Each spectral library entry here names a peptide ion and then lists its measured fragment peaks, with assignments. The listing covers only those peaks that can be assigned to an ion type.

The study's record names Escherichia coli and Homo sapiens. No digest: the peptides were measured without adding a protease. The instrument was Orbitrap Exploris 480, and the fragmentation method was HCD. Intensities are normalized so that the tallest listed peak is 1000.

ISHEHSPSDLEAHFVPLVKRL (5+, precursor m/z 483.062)
(971.645, 142) y8+
(860.991, 65) y15++
(824.574, 182) y7+
(812.468, 165) y14++
(768.951, 86) y13++
(725.504, 1000) y6+
(711.432, 68) y12++
(654.892, 90) y11++
(628.455, 93) y5+
(604.278, 76) b5+
(590.375, 70) y10++
(574.332, 170) y15+++
(554.857, 100) y9++
(529.911, 60) b14+++
(515.368, 264) y4+
(495.716, 100) b9++
(480.889, 58) b13+++
(479.663, 73) p-NH3^5
(416.299, 208) y3+
(393.918, 82) y10+++
(370.239, 59) y9+++
(363.256, 311) y6++
(354.140, 69) internal SHE
(346.162, 109) b6++
(302.646, 94) b5++
(267.110, 79) internal HE
(225.098, 117) internal SH
(211.144, 62) internal PL
(201.123, 109) b2+
(183.149, 98) internal PL-CO
(173.129, 155) a2+
(132.102, 105) y1+
(120.081, 532) imm F
(110.071, 464) imm H
Posterior probability: 99%

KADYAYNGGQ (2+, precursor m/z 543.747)
(940.414, 218) b9+
(923.395, 116) b9-NH3+
(922.402, 41) b9-H2O+
(883.390, 102) b8+
(866.378, 51) b8-NH3+
(865.377, 51) b8-H2O+
(826.373, 108) b7+
(809.345, 66) b7-NH3+
(712.330, 320) b6+
(549.267, 325) b5+
(538.223, 59) y5+
(531.252, 49) b5-H2O+
(521.271, 139) a5+
(478.231, 128) b4+
(450.232, 54) a4+
(442.202, 85) b8++
(421.175, 63) internal ADYA
(358.137, 62) y4-NH3+
(350.135, 124) internal ADY
(335.133, 45) internal YNG
(315.165, 118) b3+
(297.155, 72) b3-H2O+
(278.113, 85) internal YN
(261.119, 147) y3+
(244.091, 57) y3-NH3+
(229.091, 56) internal NGG
(204.098, 339) y2+
(200.139, 45) b2+
(187.071, 245) y2-NH3+
(186.086, 60) y2-H2O+
(172.072, 85) internal NG
(147.077, 1000) y1+
(136.076, 363) imm Y
(130.050, 544) y1-NH3+
(129.065, 48) y1-H2O+
(115.050, 63) internal GG
Posterior probability: 99%

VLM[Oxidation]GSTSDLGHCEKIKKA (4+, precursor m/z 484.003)
(787.406, 331) y15++
(715.377, 344) y13++
(706.377, 135) y13-H2O++
(664.854, 435) y12++
(621.339, 428) y11++
(574.290, 146) y16+++
(563.825, 431) y10++
(507.283, 432) y9++
(478.773, 127) y8++
(346.245, 149) y3+
(218.150, 450) y2+
(213.160, 310) b2+
(201.124, 203) y2-NH3+
(185.165, 1000) a2+
(110.071, 733) imm H
Posterior probability: 99%

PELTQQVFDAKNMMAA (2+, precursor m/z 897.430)
(1454.677, 77) y13+
(1353.642, 58) y12+
(1336.614, 59) y12-NH3+
(1225.576, 72) y11+
(1208.551, 71) y11-NH3+
(1129.555, 124) b10+
(1097.514, 127) y10+
(1058.517, 168) b9+
(998.444, 230) y9+
(943.490, 104) b8+
(851.372, 110) y8+
(796.421, 321) b7+
(779.394, 178) b7-NH3+
(778.405, 90) b7-H2O+
(768.427, 69) a7+
(751.870, 91) b13++
(736.349, 173) y7+
(697.353, 343) b6+
(686.349, 156) b12++
(680.327, 86) b6-NH3+
(679.339, 90) b6-H2O+
(677.345, 82) b12-H2O++
(665.313, 156) y6+
(569.294, 199) b5+
(551.284, 84) b5-H2O+
(505.226, 61) internal KNMM
(457.241, 76) internal TQQV
(448.168, 68) internal NMMA
(441.235, 220) b4+
(423.226, 175) b4-H2O+
(377.132, 119) internal NMM
(358.172, 106) internal TQQ
(340.187, 481) b3+
(292.132, 77) y3+
(257.125, 58) internal QQ
(246.091, 128) internal NM
(230.114, 80) internal TQ
(227.103, 1000) b2+
(218.096, 62) internal NM-CO
(203.085, 84) internal MA
(200.140, 85) internal AK
(199.108, 351) a2+
(161.092, 97) y2+
(120.081, 107) imm F
Posterior probability: 99%

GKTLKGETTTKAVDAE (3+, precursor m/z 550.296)
(1121.537, 105) y11+
(1017.559, 128) b10+
(935.476, 69) y9+
(916.506, 91) b9+
(834.421, 108) y8+
(815.455, 91) b8+
(751.422, 132) b15++
(733.378, 203) y7+
(732.386, 204) y14++
(723.382, 83) y14-H2O++
(715.897, 238) b14++
(714.411, 112) b7+
(707.391, 69) b14-NH3++
(658.382, 238) b13++
(649.367, 77) b13-H2O++
(632.325, 108) y6+
(625.322, 122) y12++
(608.848, 271) b12++
(600.344, 117) b12-NH3++
(599.843, 106) b12-H2O++
(573.330, 75) b11++
(544.295, 83) p-H2O+++
(400.258, 111) b4+
(219.098, 301) y2+
(187.071, 150) internal GE
(186.124, 424) b2+
(169.097, 89) b2-NH3+
(159.077, 120) internal GE-CO
(148.061, 1000) y1+
(130.050, 281) y1-H2O+
Posterior probability: 99%

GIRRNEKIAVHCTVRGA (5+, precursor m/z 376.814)
(743.360, 218) y7+
(606.304, 566) y6+
(519.803, 84) b9++
(513.781, 155) y10++
(503.294, 401) y5+
(457.235, 415) y9++
(427.752, 1000) b7++
(425.587, 435) b11+++
(421.719, 152) y8++
(419.236, 116) b7-NH3++
(402.247, 467) y4+
(373.606, 123) p-NH3^5 iso1
(373.408, 98) p-NH3^5
(373.207, 120) p-H2O^5
(363.706, 226) b6++
(363.176, 91) y7-H2O++
(323.196, 117) b8+++
(303.177, 164) y3+
(299.180, 79) b5++
(201.123, 407) internal TV
(143.118, 263) a2+
(110.071, 758) imm H
Posterior probability: 99%